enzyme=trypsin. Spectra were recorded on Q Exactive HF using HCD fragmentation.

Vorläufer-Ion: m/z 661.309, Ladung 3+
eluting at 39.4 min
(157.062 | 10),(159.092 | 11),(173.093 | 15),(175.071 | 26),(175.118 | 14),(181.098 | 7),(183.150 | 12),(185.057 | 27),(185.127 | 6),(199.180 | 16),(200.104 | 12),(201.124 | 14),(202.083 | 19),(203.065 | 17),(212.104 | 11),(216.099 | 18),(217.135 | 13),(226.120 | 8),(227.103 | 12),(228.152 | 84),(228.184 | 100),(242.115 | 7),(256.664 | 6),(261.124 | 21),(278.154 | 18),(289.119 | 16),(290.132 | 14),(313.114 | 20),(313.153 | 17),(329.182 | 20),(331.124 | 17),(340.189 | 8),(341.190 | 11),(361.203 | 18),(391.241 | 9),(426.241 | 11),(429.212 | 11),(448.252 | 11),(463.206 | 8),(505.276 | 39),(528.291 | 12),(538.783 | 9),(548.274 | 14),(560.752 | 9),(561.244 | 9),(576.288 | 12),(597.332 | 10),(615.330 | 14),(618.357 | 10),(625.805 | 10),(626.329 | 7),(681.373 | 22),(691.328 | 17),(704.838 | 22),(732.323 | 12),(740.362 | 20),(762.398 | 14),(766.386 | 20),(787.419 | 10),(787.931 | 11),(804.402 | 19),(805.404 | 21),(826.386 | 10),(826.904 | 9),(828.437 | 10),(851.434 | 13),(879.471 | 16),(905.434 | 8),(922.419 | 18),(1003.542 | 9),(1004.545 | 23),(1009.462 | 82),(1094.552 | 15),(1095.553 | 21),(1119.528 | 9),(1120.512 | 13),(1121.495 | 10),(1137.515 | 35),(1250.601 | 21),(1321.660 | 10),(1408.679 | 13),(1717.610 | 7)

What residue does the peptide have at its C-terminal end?
That is lysine (K).

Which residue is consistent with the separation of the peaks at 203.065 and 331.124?
They sit 128.059 apart, and that matches glutamine (Q) (residue mass 128.059).

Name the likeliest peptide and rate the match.
- DSQATASALQSC(cam)FSHLMK, firm

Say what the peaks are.
y2 +MK at 278.15, y3 +L at 391.24, y4 +H at 528.29, y5 +S at 615.33, y6 +F at 762.40, y7 +C(cam) at 922.42, y8 +S at 1009.46, y9 +Q at 1137.52, y10 +L at 1250.60, y10(2+) at 625.81, y11 +A at 1321.66, y12 +S at 1408.68, y12(2+) at 704.84, y13(2+) +A at 740.36, y15(2+) +AT at 826.39, b2 +DS at 203.07, b3 +Q at 331.12, b8 at 732.32, y2-NH3 at 261.12, y9-H2O at 1119.53, y9-NH3 at 1120.51, y9-NH3(2+) at 560.75, b2-H2O at 185.06, b3-H2O at 313.11, a2 at 175.07, int(LQS) at 329.18

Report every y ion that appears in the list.
y2, y3, y4, y5, y6, y7, y8, y9, y10, y11, y12, y13 and y15.

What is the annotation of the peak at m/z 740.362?
It is y13(2+) at m/z 740.362: the last 13 residues (ASALQSCFSHLMK), charge 2+.

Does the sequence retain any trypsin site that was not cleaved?
Count: 0.

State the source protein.
Mannose-6-phosphate isomerase (MPI, A0A9L0S621), residues 230 to 247 (other genes whose proteins hold it: 1).